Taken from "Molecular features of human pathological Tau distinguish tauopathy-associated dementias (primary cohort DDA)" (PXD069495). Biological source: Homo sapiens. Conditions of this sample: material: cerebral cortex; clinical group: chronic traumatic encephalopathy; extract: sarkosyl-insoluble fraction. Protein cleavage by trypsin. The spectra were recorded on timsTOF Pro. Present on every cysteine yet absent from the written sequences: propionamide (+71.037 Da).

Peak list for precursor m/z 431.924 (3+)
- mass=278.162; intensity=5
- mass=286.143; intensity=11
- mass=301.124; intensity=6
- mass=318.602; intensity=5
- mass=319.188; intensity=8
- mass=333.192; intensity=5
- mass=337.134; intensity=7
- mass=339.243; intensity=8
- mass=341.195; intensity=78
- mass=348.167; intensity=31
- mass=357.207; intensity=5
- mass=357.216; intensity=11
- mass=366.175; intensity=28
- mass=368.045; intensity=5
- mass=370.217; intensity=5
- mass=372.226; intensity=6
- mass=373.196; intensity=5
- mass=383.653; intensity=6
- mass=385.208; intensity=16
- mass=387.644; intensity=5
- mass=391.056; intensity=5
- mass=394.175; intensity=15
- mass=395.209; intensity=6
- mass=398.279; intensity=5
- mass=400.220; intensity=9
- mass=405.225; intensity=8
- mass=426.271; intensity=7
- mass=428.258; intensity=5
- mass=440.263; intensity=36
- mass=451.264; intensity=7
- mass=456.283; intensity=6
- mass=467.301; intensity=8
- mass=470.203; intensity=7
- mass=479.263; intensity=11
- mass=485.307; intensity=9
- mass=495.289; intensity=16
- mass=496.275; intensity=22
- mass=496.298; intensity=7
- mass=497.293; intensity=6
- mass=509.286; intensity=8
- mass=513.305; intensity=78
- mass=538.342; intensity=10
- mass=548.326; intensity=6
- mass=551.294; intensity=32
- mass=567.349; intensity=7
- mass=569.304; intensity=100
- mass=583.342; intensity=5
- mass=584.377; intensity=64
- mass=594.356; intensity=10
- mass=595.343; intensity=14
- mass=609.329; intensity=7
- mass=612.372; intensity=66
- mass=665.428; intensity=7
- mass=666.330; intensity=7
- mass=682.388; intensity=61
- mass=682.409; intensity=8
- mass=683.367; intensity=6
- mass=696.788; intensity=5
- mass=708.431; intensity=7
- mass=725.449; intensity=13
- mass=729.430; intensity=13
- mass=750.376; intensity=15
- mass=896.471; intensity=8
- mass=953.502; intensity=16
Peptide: KVLGDVIEVHGK [0.99]
Modified residues: none | Intensity explained: 71% | Bond coverage: 8 of 11 | From protein: Alpha-crystallin B chain (CRYAB, P02511) | Residues: 92-103 | Specificity: one end was not made by the enzyme | Residues whose order the peaks leave open: V2-L3, H10-K12
Fragment ions:
341.195 y3
348.167 int EVH-H2O
366.175 int EVH
385.208 int VLGD
398.279 b4
440.263 y4
479.263 int IEVH
485.307 a5
495.289 b5-H2O
496.275 b5-NH3
513.305 b5
551.294 y5-H2O
569.304 y5
583.342 y11 2+
584.377 a6
594.356 b6-H2O
595.343 b6-NH3
612.372 b6
682.388 y6
708.431 b7-NH3
725.449 b7
896.471 y8
953.502 y9